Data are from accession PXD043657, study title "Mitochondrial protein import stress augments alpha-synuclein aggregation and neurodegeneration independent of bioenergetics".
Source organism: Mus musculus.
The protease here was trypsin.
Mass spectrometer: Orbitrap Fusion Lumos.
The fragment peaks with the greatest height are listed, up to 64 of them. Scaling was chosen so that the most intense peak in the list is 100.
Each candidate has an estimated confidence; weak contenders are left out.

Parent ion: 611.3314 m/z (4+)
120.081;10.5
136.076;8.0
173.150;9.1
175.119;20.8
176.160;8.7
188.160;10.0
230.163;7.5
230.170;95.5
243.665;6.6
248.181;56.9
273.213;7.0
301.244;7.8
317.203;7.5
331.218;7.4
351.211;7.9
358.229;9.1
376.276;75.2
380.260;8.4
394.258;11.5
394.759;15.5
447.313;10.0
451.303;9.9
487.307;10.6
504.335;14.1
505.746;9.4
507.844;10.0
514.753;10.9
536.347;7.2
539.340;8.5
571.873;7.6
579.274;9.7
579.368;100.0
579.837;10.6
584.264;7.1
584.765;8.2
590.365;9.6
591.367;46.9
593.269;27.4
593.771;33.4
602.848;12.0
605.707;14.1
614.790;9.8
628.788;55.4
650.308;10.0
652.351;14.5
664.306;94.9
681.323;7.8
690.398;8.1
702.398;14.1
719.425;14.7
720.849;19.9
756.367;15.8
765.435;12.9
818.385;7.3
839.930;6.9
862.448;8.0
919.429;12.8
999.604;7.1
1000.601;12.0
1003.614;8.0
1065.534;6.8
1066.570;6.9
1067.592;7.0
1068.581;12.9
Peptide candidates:
  (tmt)-QYC(cam)HTHEAALAVIQSQK(tmt), 99%
PTMs: a TMT 6/10/11-plex tag on the N-terminus, carbamidomethylation on C3 and a TMT 6/10/11-plex tag on K17 | Elemental formula: C101[13C]8H174N28[15N]2O31S | Monoisotopic mass: 2441.2891 Da | Error: +3.0 ppm | Intensity explained: 52% | Backbone bonds with an ion: 13 of 16 | Source protein: C-type lectin domain family 2 member L (Clec2l, P0C7M9) | Neutral mass: 2441.296 Da | Residues the ladder does not order: Y2-C3, H6-E7, V12-I13
Interpreted peaks:
120.081;10.5 "n/a"
136.076;8.0 "immonium Y"
173.150;9.1 "n/a"
175.119;20.8 "n/a"
176.160;8.7 "n/a"
188.160;10.0 "n/a"
230.163;7.5 "n/a"
230.170;95.5 "tag ion"
243.665;6.6 "n/a"
248.181;56.9 "n/a"
273.213;7.0 "n/a"
301.244;7.8 "n/a"
317.203;7.5 "n/a"
331.218;7.4 "n/a"
351.211;7.9 "y4-H2O^2"
358.229;9.1 "b1"
376.276;75.2 "y1"
380.260;8.4 "n/a"
394.258;11.5 "n/a"
394.759;15.5 "n/a"
447.313;10.0 "n/a"
451.303;9.9 "n/a"
487.307;10.6 "y2-NH3"
504.335;14.1 "y2"
505.746;9.4 "n/a"
507.844;10.0 "n/a"
514.753;10.9 "n/a"
536.347;7.2 "n/a"
539.340;8.5 "n/a"
571.873;7.6 "n/a"
579.274;9.7 "n/a"
579.368;100.0 "n/a"
579.837;10.6 "n/a"
584.264;7.1 "b7-H2O^2"
584.765;8.2 "b7-H2O^2 M+1"
590.365;9.6 "n/a"
591.367;46.9 "y3"
593.269;27.4 "b7^2"
593.771;33.4 "b7^2 M+1"
602.848;12.0 "n/a"
605.707;14.1 "n/a"
614.790;9.8 "n/a"
628.788;55.4 "b8^2"
650.308;10.0 "n/a"
652.351;14.5 "n/a"
664.306;94.9 "b9^2"
681.323;7.8 "b3"
690.398;8.1 "n/a"
702.398;14.1 "y4-NH3"
719.425;14.7 "y4"
720.849;19.9 "b10^2"
756.367;15.8 "b11^2"
765.435;12.9 "n/a"
818.385;7.3 "b4"
839.930;6.9 "n/a"
862.448;8.0 "b13^2"
919.429;12.8 "b5"
999.604;7.1 "n/a"
1000.601;12.0 "n/a"
1003.614;8.0 "n/a"
1065.534;6.8 "n/a"
1066.570;6.9 "n/a"
1067.592;7.0 "n/a"
1068.581;12.9 "n/a"